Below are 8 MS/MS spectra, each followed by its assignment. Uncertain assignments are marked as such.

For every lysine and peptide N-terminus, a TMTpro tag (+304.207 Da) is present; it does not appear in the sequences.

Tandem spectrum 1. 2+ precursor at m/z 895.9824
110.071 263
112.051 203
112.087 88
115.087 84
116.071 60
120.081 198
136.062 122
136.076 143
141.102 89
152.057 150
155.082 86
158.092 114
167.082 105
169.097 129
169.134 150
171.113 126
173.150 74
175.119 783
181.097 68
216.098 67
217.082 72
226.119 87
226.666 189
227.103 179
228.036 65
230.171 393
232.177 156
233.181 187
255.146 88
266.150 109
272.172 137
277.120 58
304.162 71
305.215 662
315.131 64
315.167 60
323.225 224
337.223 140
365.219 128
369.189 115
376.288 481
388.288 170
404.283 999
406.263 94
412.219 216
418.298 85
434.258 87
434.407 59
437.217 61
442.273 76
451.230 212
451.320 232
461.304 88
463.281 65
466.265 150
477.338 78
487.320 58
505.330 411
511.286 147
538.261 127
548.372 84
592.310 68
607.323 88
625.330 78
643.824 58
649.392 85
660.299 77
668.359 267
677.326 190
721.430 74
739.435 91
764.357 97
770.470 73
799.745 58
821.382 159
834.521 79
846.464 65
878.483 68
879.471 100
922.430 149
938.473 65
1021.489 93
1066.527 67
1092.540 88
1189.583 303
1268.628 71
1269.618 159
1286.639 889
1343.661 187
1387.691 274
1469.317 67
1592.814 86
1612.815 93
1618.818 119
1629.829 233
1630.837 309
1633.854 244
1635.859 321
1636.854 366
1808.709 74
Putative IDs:
  VTPPAVTGSPEFER (confident, 99%)
Fragment ions: {"112.087": "Imm-R-NH3", "120.081": "Imm-F", "158.092": "y1-NH3", "175.119": "y1", "266.150": "internal PPA", "304.162": "y2", "305.215": "intact tag", "365.219": "internal PPAV", "376.288": "a1", "404.283": "b1", "451.230": "y3", "466.265": "internal PPAVT", "477.338": "a2", "487.320": "b2-H2O", "505.330": "b2", "538.261": "y10-NH3++", "643.824": "y12++", "660.299": "y5-NH3", "677.326": "y5", "764.357": "y6", "770.470": "b5", "821.382": "y7", "922.430": "y8", "1021.489": "y9", "1092.540": "y10", "1189.583": "y11", "1268.628": "y12-H2O", "1269.618": "y12-NH3", "1286.639": "y12", "1387.691": "y13"}

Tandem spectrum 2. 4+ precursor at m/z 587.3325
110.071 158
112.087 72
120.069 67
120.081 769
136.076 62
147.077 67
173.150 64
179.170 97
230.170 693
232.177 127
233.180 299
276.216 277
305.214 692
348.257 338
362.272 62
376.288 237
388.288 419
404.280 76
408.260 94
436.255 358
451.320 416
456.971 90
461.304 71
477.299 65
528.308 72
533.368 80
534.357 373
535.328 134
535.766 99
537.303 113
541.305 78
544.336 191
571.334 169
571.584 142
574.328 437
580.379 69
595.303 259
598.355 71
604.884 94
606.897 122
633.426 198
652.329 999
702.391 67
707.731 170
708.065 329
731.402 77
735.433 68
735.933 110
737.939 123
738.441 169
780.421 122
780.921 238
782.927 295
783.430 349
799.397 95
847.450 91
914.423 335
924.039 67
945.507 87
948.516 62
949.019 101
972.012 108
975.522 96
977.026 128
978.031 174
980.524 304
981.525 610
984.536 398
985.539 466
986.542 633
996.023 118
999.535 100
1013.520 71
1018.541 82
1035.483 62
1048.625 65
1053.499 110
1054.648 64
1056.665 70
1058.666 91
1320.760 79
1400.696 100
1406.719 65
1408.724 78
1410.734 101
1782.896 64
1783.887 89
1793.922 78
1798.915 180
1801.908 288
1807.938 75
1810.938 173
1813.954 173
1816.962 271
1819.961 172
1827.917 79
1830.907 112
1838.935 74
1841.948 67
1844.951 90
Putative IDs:
  MTDFDRFKVM[+15.9949]K (confident, 99%)
Fragment ions: {"112.087": "Imm-R-NH3", "120.081": "Imm-F", "305.214": "intact tag", "408.260": "a1", "436.255": "b1", "451.320": "y1", "534.357": "y2-CH4SO", "535.766": "b6++", "537.303": "b2", "571.334": "precursor-CH4SO++++", "571.584": "precursor-CH4SO++++ isotope", "598.355": "y2", "633.426": "y3-CH4SO", "652.329": "b3", "799.397": "b4", "914.423": "b5", "1053.499": "b6-NH3"}

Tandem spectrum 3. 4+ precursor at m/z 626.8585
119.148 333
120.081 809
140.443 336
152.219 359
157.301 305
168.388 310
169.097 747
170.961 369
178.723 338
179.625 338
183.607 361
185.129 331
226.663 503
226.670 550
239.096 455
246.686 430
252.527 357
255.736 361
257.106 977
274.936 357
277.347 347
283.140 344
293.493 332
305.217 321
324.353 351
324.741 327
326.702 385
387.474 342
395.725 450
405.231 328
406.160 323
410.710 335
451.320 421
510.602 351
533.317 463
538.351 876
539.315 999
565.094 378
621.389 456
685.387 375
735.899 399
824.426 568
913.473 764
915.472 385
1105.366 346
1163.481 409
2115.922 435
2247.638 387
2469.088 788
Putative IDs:
  YAICSALAASALPALVM[+15.9949]SK (fairly confident, 90%)
Fragment ions: {"305.217": "intact tag", "451.320": "y1", "533.317": "y7++", "538.351": "y2", "539.315": "b2", "621.389": "y3-CH4SO", "685.387": "y3", "824.426": "b5-H2O", "913.473": "b6"}

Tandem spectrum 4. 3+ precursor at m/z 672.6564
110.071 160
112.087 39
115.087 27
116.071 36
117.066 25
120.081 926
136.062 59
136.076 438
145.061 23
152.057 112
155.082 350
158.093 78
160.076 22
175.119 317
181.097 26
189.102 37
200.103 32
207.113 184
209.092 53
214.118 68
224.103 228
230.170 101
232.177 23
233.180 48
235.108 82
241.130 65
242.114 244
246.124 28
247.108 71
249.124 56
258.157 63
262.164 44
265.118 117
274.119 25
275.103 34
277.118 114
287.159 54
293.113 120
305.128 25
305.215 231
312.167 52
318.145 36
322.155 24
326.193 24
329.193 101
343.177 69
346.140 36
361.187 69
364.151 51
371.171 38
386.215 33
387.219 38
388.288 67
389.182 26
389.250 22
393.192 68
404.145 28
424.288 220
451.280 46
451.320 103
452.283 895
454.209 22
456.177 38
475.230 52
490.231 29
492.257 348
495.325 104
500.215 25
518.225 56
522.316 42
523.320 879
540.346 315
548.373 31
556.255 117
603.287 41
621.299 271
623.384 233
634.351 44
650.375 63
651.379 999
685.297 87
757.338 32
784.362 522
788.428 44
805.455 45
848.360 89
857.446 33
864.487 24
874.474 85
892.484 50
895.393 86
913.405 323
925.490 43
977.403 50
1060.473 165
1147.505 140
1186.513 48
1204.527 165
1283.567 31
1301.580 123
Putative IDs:
  FAQPGSFEYEYAM[+15.9949]R (confident, 99%)
Fragment ions: {"112.087": "Imm-R-NH3", "117.066": "internal GS-CO", "120.081": "Imm-F", "136.076": "Imm-Y", "145.061": "internal GS", "155.082": "internal PG", "158.093": "y1-NH3", "175.119": "y1", "200.103": "internal AQ", "207.113": "internal SF-CO", "224.103": "internal PGS-H2O", "235.108": "internal SF", "242.114": "internal PGS", "249.124": "internal FE-CO", "258.157": "y2-CH4SO", "265.118": "internal EY-CO", "275.103": "internal EY-H2O", "277.118": "internal FE", "293.113": "internal EY", "305.128": "y2-NH3", "305.215": "intact tag", "322.155": "y2", "329.193": "y3-CH4SO", "346.140": "internal SFE-H2O", "364.151": "internal SFE", "389.182": "internal PGSF", "393.192": "y3", "424.288": "a1", "452.283": "b1", "456.177": "internal YEY", "492.257": "y4-CH4SO", "495.325": "a2", "518.225": "internal PGSFE", "523.320": "b2", "556.255": "y4", "621.299": "y5-CH4SO", "623.384": "a3", "634.351": "b3-NH3", "651.379": "b3", "685.297": "y5", "784.362": "y6-CH4SO", "788.428": "b5-NH3", "805.455": "b5", "848.360": "y6", "864.487": "a6", "874.474": "b6-H2O", "892.484": "b6", "913.405": "y7-CH4SO", "977.403": "y7", "1060.473": "y8-CH4SO", "1147.505": "y9-CH4SO", "1204.527": "y10-CH4SO", "1301.580": "y11-CH4SO"}

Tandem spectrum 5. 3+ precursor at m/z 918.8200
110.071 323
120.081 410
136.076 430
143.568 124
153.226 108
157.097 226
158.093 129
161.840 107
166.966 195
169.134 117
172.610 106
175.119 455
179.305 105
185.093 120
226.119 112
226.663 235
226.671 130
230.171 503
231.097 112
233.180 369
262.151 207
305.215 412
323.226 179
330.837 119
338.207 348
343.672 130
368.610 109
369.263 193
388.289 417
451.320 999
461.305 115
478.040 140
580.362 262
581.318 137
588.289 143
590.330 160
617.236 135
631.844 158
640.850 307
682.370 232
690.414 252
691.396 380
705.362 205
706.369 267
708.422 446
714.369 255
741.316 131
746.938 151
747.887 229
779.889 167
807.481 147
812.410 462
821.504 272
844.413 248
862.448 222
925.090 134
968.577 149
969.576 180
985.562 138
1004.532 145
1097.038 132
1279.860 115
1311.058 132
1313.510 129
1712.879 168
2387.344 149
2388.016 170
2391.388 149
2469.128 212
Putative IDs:
  RQAFTPSSTMM[+15.9949]EVFLQEK (tentative, 50%)
  RQAFTPSSTM[+15.9949]MEVFLQEK (tentative, 45%)
The doubt is over which residue is modified.
Fragment ions, assuming the first: {"120.081": "Imm-F", "305.215": "intact tag", "451.320": "y1", "580.362": "y2", "581.318": "b8-H2O++", "590.330": "b8++", "631.844": "b9-H2O++", "640.850": "b9++", "690.414": "y3-H2O", "691.396": "y3-NH3", "706.369": "b10++", "708.422": "y3", "779.889": "b11++", "807.481": "b4", "821.504": "y4", "844.413": "b12++", "968.577": "y5", "969.576": "y5 isotope"}

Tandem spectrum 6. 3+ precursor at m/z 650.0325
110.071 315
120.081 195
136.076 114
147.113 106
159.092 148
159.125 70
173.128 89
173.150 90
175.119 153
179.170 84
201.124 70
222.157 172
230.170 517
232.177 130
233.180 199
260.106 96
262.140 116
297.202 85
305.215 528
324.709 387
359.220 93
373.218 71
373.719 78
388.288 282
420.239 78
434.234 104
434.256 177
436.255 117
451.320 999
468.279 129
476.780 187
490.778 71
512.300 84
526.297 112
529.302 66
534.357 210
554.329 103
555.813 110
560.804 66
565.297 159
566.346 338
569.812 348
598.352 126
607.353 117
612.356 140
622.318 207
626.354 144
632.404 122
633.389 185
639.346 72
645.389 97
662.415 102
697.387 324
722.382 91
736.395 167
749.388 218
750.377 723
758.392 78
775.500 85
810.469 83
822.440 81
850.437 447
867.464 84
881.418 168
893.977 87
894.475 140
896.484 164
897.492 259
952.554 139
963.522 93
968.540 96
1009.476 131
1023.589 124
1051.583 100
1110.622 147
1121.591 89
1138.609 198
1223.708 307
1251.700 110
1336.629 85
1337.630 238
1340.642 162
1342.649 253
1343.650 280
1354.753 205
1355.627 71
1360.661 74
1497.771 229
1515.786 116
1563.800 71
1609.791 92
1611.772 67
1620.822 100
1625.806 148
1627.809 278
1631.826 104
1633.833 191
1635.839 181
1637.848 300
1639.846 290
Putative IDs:
  YRENIASLMDK (confident, 99%)
Fragment ions: {"136.076": "Imm-Y", "305.215": "intact tag", "434.234": "b4++", "451.320": "y1", "468.279": "b1", "490.778": "b5++", "526.297": "b6++", "560.804": "b7-H2O++", "566.346": "y2", "569.812": "b7++", "607.353": "b2-NH3", "626.354": "b8++", "697.387": "y3", "736.395": "b3-NH3", "749.388": "b10++", "810.469": "y4", "850.437": "b4-NH3", "867.464": "b4", "963.522": "b5-NH3", "968.540": "y6", "1023.589": "a6", "1051.583": "b6", "1110.622": "a7", "1121.591": "b7-NH3", "1138.609": "b7", "1223.708": "a8", "1251.700": "b8", "1497.771": "b10"}

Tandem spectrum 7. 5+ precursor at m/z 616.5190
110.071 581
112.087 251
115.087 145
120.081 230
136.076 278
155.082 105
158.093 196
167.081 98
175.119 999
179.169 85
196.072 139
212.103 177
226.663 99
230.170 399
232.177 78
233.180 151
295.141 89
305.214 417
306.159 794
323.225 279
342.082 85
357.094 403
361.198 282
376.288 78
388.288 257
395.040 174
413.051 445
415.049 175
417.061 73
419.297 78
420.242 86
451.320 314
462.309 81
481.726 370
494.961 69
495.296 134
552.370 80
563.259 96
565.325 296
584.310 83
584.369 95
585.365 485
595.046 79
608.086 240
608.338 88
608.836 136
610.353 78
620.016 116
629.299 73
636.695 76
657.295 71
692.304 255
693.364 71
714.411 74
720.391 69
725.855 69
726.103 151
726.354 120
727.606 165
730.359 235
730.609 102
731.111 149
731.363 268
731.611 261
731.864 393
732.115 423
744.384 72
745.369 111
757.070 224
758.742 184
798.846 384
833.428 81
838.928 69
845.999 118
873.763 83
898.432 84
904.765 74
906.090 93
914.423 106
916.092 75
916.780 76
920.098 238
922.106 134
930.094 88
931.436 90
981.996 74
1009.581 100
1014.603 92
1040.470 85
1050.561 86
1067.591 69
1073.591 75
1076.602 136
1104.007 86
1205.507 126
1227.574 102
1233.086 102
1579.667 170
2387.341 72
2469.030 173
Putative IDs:
  RQQEGFKPNYMENREQEMR (confident, 99%)
Fragment ions: {"112.087": "Imm-R-NH3", "120.081": "Imm-F", "136.076": "Imm-Y", "158.093": "y1-NH3", "175.119": "y1", "305.214": "intact tag", "306.159": "y2", "481.726": "y7++", "494.961": "b7+++", "563.259": "y4", "565.325": "b9+++", "692.304": "y5", "744.384": "b13+++", "798.846": "y12++", "1050.561": "b6", "1205.507": "y9-NH3", "1579.667": "y12-NH3"}

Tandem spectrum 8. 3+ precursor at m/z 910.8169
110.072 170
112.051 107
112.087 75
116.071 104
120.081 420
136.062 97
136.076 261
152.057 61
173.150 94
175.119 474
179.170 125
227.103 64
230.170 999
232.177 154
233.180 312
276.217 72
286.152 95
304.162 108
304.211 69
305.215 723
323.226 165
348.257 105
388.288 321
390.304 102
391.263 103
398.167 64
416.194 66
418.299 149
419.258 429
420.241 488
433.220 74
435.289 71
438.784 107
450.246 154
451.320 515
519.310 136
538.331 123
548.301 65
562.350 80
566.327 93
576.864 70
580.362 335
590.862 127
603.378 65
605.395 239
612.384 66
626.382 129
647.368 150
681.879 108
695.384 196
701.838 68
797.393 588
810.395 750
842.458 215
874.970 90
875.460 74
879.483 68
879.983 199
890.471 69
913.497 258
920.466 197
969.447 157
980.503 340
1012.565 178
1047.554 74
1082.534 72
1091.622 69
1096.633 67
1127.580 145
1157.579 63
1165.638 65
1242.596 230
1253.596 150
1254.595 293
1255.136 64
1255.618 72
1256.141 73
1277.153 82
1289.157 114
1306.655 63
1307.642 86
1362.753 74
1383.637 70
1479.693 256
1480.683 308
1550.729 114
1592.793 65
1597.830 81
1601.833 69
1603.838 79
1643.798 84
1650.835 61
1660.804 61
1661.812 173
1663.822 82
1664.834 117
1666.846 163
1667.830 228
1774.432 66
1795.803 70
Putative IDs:
  LSKNEAPEGNLGDFAEFQR (confident, 99%)
Fragment ions: {"112.087": "Imm-R-NH3", "120.081": "Imm-F", "175.119": "y1", "286.152": "y2-NH3", "305.215": "intact tag", "390.304": "a1", "418.299": "b1", "433.220": "y3-NH3", "450.246": "y3", "590.862": "b5++", "626.382": "b6++", "797.393": "y6", "969.447": "y8", "1082.534": "y9", "1253.596": "y11", "1479.693": "y13", "1550.729": "y14"}

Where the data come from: Material from Homo sapiens was analysed. Sample conditions: strain: LNCaP; material: nuclear lysate. Protein digestion was performed with trypsin. Instrument: Orbitrap Exploris 480, HCD.